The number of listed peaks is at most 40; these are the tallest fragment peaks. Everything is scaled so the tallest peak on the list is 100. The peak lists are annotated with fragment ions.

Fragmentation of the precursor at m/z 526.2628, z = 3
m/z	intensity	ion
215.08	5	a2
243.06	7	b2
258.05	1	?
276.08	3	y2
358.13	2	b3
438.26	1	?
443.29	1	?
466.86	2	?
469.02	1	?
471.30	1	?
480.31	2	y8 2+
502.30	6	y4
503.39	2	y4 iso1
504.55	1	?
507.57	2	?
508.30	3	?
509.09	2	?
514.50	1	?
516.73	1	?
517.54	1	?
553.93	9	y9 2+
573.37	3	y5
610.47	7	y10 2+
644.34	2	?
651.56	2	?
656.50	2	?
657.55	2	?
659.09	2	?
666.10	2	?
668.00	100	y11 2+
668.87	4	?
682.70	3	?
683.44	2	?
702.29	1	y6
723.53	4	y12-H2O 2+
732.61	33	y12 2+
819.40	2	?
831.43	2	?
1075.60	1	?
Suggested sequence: IEDIFKEEAPEEK
How sure: 0.99
Other contenders: none
Modified residues: none; Monoisotopic mass: 1575.7668 Da; Mass error: -0.2 ppm; Measured neutral mass: 1575.767 Da; Residues the ladder does not order: K6-E7, P10-E11, E12-K13

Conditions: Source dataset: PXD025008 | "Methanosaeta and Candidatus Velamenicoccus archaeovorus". Conditions of this sample: run type: fraction series; organism: Methanosaeta and Candidatus Velamenicoccus archaeovorus (enrichment culture); material: cells; medium: methanogenic medium with limonene as carbon source; fraction: gel slice 01. The enzyme used for digestion was trypsin. The instrument in this experiment was LTQ Orbitrap Velos; ions were fragmented by CID. Low-resolution MS/MS; allow 0.5 m/z on fragment masses.